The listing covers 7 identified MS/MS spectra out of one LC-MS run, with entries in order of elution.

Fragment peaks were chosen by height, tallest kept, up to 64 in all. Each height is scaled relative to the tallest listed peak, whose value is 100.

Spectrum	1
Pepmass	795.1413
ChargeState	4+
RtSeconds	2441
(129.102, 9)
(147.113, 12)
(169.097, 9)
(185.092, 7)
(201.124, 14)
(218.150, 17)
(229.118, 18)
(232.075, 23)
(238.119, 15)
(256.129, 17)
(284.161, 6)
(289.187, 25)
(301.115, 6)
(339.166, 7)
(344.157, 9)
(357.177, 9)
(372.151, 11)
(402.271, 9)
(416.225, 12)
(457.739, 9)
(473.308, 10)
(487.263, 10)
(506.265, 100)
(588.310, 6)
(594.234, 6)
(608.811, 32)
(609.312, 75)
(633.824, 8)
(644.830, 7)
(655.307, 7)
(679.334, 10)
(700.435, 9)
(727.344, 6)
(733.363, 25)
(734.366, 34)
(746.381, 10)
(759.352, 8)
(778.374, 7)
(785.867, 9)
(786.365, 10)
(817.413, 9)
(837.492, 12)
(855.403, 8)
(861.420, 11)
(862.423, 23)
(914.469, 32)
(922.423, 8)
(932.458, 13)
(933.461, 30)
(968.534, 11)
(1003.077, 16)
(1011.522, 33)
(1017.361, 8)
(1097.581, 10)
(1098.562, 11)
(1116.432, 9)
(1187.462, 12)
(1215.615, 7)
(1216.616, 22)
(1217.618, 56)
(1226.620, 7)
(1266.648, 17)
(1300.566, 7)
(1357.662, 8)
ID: VESGDPSLHPPPSPGTPSATPASPPASATPSQR [0.90]
Calculated monoisotopic mass: 3176.5374 Da
Bonds covered: 11 of 32
Species: Homo sapiens
Observed mass: 3176.536 Da
Annotation: [(201.12, "a_2"), (229.12, "b_2"), (238.12, "internal-PGT-H2O"), (256.13, "internal-PGT"), (339.17, "internal-PSPG"), (357.18, "internal-TPSA"), (457.74, "y_9^2"), (487.26, "y_4"), (506.27, "y_10^2"), (588.31, "y_5"), (633.82, "y_13^2"), (746.38, "y_7"), (778.37, "b_16^2"), (817.41, "y_8"), (914.47, "y_9"), (922.42, "b_9"), (1011.52, "y_10"), (1098.56, "y_11"), (1266.65, "y_13")]

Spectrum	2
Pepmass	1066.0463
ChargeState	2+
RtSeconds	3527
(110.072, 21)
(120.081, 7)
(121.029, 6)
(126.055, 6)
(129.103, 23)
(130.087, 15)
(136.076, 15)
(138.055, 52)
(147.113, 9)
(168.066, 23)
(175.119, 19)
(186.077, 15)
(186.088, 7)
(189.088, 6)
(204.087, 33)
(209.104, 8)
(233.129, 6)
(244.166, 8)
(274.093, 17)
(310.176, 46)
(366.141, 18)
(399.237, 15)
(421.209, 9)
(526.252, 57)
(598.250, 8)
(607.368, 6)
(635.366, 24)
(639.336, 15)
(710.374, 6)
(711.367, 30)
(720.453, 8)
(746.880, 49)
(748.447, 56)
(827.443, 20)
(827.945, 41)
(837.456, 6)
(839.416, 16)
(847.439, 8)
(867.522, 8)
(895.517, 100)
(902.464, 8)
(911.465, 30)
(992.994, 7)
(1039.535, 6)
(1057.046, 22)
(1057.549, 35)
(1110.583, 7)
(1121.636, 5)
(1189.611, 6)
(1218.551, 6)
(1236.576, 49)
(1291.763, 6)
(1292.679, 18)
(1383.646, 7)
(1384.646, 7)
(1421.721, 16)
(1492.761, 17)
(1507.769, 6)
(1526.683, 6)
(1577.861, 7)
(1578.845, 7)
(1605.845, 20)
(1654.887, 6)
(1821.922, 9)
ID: RLEHVIFPGAGDEAISEYK [0.99]
Calculated monoisotopic mass: 2130.0746 Da
Bonds covered: 10 of 18
Species: Homo sapiens
Observed mass: 2130.078 Da
Annotation: [(110.07, "imm(H)"), (120.08, "imm(F)"), (129.10, "y_1-H2O"), (130.09, "y_1-NH3"), (136.08, "imm(Y)"), (147.11, "y_1"), (186.09, "internal-GAG"), (310.18, "y_2"), (399.24, "b_3"), (421.21, "y_3-H2O"), (526.25, "y_4"), (607.37, "a_5"), (635.37, "b_5"), (639.34, "y_5"), (710.37, "y_6"), (711.37, "b_13^2"), (720.45, "a_6"), (746.88, "b_14^2"), (748.45, "b_6"), (839.42, "y_7"), (867.52, "a_7"), (895.52, "b_7"), (902.46, "b_17-H2O^2"), (911.47, "b_17^2"), (992.99, "b_18^2"), (1057.05, "precursor-H2O^2"), (1057.55, "precursor-H2O^2 isotope"), (1236.58, "y_12"), (1292.68, "b_12"), (1383.65, "y_13"), (1384.65, "y_13 isotope"), (1421.72, "b_13"), (1492.76, "b_14"), (1605.85, "b_15"), (1821.92, "b_17")]

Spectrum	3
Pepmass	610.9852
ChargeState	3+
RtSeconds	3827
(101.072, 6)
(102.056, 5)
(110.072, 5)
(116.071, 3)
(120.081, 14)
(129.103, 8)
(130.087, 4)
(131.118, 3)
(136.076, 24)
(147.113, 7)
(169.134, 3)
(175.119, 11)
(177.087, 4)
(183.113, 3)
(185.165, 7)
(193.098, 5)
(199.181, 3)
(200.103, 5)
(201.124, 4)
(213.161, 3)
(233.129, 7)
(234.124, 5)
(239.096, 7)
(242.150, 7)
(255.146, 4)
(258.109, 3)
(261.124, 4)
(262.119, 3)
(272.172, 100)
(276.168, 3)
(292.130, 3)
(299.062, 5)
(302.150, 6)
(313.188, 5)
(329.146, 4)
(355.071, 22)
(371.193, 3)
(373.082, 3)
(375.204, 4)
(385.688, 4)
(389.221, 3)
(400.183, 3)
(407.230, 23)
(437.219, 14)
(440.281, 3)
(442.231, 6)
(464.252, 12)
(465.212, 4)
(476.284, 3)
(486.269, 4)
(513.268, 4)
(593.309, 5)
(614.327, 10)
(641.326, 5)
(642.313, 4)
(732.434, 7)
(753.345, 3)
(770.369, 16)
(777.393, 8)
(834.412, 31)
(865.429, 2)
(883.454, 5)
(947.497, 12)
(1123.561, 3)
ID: LQAEAQELLGYQVDPR at M+1 [0.90]
Calculated monoisotopic mass: 1828.9319 Da
Bonds covered: 13 of 15
Species: Homo sapiens
Observed mass: 1829.934 Da (M+1 peak)
Annotation: [(101.07, "imm(Q)"), (102.06, "imm(E)"), (136.08, "imm(Y)"), (175.12, "y_1"), (200.10, "internal-QA"), (242.15, "b_2"), (255.15, "y_2-NH3"), (258.11, "internal-QE"), (272.17, "y_2"), (292.13, "internal-YQ"), (313.19, "b_3"), (329.15, "internal-QAE"), (371.19, "internal-QEL"), (400.18, "internal-QAEA"), (442.23, "b_4"), (486.27, "y_4"), (513.27, "b_5"), (614.33, "y_5"), (641.33, "b_6"), (753.35, "b_7-NH3"), (770.37, "b_7"), (777.39, "y_6"), (834.41, "y_7"), (883.45, "b_8"), (947.50, "y_8")]

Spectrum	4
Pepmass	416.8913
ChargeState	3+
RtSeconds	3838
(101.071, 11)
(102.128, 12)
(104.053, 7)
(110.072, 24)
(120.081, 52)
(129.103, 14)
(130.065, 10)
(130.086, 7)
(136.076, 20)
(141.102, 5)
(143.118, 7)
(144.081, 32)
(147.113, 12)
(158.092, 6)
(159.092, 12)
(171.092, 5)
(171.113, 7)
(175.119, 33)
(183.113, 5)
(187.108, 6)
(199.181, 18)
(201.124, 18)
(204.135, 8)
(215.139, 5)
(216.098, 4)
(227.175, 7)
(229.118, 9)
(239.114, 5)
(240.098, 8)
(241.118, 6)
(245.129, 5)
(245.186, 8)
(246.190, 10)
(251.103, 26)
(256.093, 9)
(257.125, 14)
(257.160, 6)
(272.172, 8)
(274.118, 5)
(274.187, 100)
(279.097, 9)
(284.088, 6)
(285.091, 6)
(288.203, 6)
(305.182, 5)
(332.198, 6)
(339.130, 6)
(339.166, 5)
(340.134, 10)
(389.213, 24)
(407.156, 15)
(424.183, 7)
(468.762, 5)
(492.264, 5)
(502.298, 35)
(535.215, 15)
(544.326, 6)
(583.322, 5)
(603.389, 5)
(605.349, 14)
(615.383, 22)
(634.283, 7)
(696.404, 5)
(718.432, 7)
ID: DYQQVLLDVR [0.99]
Calculated monoisotopic mass: 1247.6510 Da
Bonds covered: 8 of 9
Species: Homo sapiens
Observed mass: 1247.652 Da
Annotation: [(101.07, "imm(Q)"), (136.08, "imm(Y)"), (158.09, "y_1-NH3"), (175.12, "y_1"), (251.10, "a_2"), (257.16, "y_2-NH3"), (274.19, "y_2"), (279.10, "b_2"), (389.21, "y_3"), (407.16, "b_3"), (502.30, "y_4"), (535.22, "b_4"), (615.38, "y_5"), (634.28, "b_5")]

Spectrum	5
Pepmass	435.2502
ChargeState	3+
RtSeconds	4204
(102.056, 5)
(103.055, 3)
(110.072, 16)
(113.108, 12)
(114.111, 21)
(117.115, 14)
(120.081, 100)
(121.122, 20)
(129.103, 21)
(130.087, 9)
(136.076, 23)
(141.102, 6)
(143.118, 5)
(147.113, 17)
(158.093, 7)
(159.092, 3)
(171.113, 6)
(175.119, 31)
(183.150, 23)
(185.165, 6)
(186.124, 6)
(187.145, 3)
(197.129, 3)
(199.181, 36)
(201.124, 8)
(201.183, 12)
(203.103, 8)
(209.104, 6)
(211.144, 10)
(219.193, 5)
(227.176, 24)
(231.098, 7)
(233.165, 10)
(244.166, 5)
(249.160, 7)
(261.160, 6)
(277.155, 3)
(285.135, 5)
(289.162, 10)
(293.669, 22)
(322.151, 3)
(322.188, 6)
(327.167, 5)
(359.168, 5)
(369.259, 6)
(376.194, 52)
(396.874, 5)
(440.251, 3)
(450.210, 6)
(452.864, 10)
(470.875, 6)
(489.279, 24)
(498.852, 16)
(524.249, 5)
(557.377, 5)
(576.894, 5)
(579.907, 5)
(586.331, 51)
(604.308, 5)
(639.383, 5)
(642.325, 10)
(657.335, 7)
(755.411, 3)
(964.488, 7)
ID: ILIGSSFPLSGGR [0.99]
Calculated monoisotopic mass: 1302.7296 Da
Bonds covered: 7 of 12
Species: Homo sapiens
Observed mass: 1302.729 Da
Annotation: [(120.08, "imm(F)"), (143.12, "internal-IG-CO"), (158.09, "y_1-NH3"), (171.11, "internal-IG"), (175.12, "y_1"), (183.15, "internal-PL-CO"), (199.18, "a_2"), (201.12, "internal-LS"), (211.14, "internal-PL"), (227.18, "b_2"), (289.16, "y_3"), (293.67, "y_6^2"), (359.17, "y_4-NH3"), (376.19, "y_4"), (489.28, "y_5"), (586.33, "y_6"), (964.49, "y_10")]

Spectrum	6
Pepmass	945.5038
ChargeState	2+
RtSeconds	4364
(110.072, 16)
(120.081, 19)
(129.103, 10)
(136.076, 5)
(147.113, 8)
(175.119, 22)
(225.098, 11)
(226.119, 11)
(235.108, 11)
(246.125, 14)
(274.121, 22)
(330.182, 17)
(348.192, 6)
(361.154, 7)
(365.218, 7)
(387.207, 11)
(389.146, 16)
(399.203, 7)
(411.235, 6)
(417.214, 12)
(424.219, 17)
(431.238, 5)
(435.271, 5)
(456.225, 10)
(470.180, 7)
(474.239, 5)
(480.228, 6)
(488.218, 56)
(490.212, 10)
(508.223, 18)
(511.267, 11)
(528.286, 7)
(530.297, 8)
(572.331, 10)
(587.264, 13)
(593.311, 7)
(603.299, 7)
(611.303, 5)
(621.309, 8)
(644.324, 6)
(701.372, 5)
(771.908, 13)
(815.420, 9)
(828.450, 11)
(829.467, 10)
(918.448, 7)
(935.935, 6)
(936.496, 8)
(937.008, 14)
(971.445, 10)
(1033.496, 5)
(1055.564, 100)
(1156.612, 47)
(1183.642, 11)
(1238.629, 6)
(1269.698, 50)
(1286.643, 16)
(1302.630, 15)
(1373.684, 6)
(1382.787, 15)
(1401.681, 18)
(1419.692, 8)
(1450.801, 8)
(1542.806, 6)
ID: FSLC(cam)ILTPEKEHFIR [0.99]
Calculated monoisotopic mass: 1888.9869 Da
Bonds covered: 11 of 14
Species: Homo sapiens
Observed mass: 1888.993 Da
Annotation: [(110.07, "imm(H)"), (120.08, "imm(F)"), (175.12, "y_1"), (235.11, "b_2"), (246.13, "internal-LC(cam)-CO"), (274.12, "internal-LC(cam)"), (330.18, "b_3-H2O"), (348.19, "b_3"), (361.15, "internal-SLC(cam)"), (387.21, "internal-LC(cam)I"), (435.27, "y_3"), (474.24, "internal-SLC(cam)I"), (480.23, "a_4"), (490.21, "b_4-H2O"), (508.22, "b_4"), (528.29, "y_8^2"), (572.33, "y_4"), (593.31, "a_5"), (603.30, "b_5-H2O"), (621.31, "b_5"), (701.37, "y_5"), (771.91, "y_12^2"), (828.45, "y_13^2"), (829.47, "y_6"), (936.50, "precursor-H2O^2"), (1055.56, "y_8"), (1156.61, "y_9"), (1269.70, "y_10"), (1382.79, "y_11"), (1542.81, "y_12")]

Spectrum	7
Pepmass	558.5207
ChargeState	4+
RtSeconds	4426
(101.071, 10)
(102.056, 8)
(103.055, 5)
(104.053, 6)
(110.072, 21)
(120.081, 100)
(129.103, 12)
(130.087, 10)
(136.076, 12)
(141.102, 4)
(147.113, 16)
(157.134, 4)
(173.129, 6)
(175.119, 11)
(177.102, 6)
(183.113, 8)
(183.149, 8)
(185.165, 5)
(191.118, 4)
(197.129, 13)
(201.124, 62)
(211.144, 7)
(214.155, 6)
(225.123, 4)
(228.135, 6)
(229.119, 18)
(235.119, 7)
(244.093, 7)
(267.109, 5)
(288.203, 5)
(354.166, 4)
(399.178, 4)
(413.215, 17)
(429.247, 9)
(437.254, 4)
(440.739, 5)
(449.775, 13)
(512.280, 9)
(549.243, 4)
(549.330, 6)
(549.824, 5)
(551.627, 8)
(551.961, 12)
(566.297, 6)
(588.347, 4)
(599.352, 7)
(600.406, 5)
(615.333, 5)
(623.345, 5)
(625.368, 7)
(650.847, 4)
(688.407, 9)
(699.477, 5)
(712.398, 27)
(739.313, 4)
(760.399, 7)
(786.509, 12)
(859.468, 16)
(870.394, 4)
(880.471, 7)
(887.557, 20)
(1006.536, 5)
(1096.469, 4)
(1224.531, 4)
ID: LNFHPDQEDQFFSLVHEK at M+1 [0.90]
Calculated monoisotopic mass: 2229.0491 Da
Bonds covered: 9 of 17
Species: Homo sapiens
Observed mass: 2230.054 Da (M+1 peak)
Annotation: [(101.07, "imm(Q)"), (102.06, "imm(E)"), (110.07, "imm(H)"), (120.08, "imm(F)"), (129.10, "y_1-H2O"), (130.09, "y_1-NH3"), (147.11, "y_1"), (228.14, "b_2"), (399.18, "internal-NFH"), (413.22, "y_3"), (437.25, "internal-SLVH"), (512.28, "y_4"), (625.37, "y_5"), (712.40, "y_6"), (859.47, "y_7"), (1006.54, "y_8"), (1096.47, "b_9"), (1224.53, "b_10")]

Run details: Sample from Homo sapiens. Proteins were subjected to digestion with trypsin. Fragmentation was carried out by HCD.